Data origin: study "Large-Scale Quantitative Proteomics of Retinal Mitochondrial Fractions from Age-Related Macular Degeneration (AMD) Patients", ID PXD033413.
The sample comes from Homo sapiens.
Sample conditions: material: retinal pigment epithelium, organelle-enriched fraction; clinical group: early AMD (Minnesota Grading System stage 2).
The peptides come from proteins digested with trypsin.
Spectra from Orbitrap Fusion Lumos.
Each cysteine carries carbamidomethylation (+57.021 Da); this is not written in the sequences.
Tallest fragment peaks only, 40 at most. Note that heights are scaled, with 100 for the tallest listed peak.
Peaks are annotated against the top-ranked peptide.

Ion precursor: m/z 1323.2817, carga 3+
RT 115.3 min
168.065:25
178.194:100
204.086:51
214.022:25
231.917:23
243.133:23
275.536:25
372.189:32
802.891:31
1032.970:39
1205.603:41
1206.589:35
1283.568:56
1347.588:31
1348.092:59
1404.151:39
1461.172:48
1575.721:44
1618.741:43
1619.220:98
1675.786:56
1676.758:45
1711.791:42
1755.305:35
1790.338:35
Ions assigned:
y11 1205.603
y15++ 802.891
y19++ 1032.970
y23++ 1283.568
y24++ 1347.588
y25++ 1404.151
y29++ 1618.741
b2 243.133
b3-H2O 372.189
y24++ 13C 1348.092
Putative IDs: {"ELFASALSNDLLQNCQVSEEDGRGEPAMESSQ(deam)IVSR": "50%", "none of these": "50%"}
Neutral mass: 3966.823 Da